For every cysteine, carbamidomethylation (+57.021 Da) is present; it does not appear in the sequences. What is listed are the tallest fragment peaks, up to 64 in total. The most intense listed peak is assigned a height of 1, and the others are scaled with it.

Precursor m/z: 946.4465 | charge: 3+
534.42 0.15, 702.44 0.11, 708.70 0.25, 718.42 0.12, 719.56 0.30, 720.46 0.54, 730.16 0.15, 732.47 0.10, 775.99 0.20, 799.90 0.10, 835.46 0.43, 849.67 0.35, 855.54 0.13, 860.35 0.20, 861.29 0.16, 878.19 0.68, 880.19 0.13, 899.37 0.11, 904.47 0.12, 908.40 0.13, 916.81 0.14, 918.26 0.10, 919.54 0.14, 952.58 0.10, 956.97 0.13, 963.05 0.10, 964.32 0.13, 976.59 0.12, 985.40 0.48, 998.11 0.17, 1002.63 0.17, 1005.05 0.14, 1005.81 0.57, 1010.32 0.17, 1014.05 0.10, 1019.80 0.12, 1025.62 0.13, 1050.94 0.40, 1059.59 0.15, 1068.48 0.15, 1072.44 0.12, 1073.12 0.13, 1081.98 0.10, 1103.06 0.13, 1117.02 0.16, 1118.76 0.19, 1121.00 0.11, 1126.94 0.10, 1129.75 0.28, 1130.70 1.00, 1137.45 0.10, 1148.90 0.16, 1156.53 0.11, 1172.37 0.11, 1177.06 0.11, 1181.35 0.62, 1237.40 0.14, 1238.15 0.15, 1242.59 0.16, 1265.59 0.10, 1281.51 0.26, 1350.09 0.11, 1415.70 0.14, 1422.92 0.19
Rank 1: unknown

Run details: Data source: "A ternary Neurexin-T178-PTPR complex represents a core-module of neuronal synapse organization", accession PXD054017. Species in the dataset: Mus musculus and Rattus norvegicus. Experimental condition: material: brain membrane fraction; genotype: HA-CBLN1 knock-in; treatment: affinity purification with anti-HA-CBLN1; method: Orbitrap Elite, CID top10. Proteolysis: trypsin. Fragments were measured at unit resolution, so match them within 0.5 m/z.